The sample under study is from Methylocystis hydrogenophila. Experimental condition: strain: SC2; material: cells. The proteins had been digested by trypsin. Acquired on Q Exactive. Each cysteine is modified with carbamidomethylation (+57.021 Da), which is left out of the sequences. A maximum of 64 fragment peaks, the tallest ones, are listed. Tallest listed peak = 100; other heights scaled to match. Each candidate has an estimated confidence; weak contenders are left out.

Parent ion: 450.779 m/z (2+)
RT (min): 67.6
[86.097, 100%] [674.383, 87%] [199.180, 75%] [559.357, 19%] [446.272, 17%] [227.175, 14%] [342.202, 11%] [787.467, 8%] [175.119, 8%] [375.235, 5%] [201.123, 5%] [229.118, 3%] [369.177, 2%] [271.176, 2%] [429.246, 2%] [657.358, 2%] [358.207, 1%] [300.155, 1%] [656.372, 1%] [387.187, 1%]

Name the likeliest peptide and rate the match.
LIDIASIR
P(correct): 99%

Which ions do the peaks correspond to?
{"86.097": "immonium L/I", "175.119": "y1", "199.180": "a2", "201.123": "SI internal", "227.175": "b2", "229.118": "ID internal", "271.176": "y2-17", "300.155": "DIA internal", "342.202": "b3", "358.207": "y3-17", "375.235": "y3", "387.187": "DIAS internal", "429.246": "y4-17", "446.272": "y4", "559.357": "y5", "656.372": "y6-18", "657.358": "y6-17", "674.383": "y6", "787.467": "y7"}

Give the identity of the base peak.
Ion: immonium L/I. m/z: 86.097. Corresponds to the immonium ion of leucine or isoleucine.